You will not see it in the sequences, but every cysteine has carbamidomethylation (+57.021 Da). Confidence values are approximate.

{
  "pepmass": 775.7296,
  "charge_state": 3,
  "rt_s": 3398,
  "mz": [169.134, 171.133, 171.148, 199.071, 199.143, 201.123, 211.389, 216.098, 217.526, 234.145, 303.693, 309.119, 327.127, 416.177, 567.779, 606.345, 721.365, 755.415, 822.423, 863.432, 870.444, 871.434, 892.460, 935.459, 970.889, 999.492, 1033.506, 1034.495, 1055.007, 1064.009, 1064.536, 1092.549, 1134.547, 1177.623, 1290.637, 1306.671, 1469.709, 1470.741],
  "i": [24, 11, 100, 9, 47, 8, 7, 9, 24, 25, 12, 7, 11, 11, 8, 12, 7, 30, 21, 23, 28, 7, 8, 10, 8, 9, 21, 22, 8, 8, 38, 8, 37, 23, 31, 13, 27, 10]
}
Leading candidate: VVESQAELYELNKTDSATLSK (probable, 90%)
Chemical formula: C100H165N25O38
Theoretical neutral mass: 2324.1747 Da
Precursor mass error: -3.3 ppm
Bond coverage: 10 of 20
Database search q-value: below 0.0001
Source protein: Prepilin-type N-terminal cleavage/methylation domain-containing protein (IGS65_008720, A0AAX1K1W2)
Organism: Streptococcus mutans
Observed mass: 2324.167 Da
Ion assignments: a2 (171.148) | b2 (199.143) | y2 (234.145) | y6 (606.345) | y7 (721.365) | y8 (822.423) | y18++ (999.492) | y19-H2O++ (1055.007) | y19++ (1064.009) | y10 (1064.536) | y11 (1177.623) | y12 (1306.671) | y13 (1469.709)

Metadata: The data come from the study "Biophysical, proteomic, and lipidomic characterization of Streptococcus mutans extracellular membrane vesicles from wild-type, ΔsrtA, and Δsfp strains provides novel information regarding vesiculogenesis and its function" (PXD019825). The sample was obtained from Streptococcus mutans serotype C. Enzyme: trypsin. Source instrument: Q Exactive HF.